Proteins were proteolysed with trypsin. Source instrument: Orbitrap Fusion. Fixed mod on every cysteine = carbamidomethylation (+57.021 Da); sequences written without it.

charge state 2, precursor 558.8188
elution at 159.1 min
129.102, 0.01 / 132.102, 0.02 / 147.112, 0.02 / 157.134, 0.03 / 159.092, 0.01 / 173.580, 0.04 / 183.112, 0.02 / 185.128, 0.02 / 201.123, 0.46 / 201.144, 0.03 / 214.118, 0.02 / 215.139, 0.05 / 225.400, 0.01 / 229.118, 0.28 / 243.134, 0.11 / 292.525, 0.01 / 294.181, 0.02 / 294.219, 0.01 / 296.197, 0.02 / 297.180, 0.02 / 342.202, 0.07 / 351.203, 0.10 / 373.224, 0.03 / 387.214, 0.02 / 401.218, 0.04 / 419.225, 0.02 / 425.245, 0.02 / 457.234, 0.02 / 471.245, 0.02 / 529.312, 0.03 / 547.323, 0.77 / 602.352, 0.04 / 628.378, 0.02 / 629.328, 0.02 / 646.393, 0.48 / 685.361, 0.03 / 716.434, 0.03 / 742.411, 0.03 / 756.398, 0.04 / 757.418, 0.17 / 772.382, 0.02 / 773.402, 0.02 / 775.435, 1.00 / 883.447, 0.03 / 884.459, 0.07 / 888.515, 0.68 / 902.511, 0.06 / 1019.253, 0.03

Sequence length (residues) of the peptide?
Residue count: 10.

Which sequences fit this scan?
DLIEVPVGFK - 99%

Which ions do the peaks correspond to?
129.102 = y(1)-H2O, 147.112 = y(1), 201.123 = a(2), 215.139 = int. IE-CO, 229.118 = b(2), 243.134 = int. IE, 294.181 = y(2), 296.197 = int. VPV, 342.202 = b(3), 351.203 = y(3), 401.218 = int. PVGF, 471.245 = b(4), 547.323 = y(5), 646.393 = y(6), 757.418 = y(7)-H2O, 775.435 = y(7), 888.515 = y(8)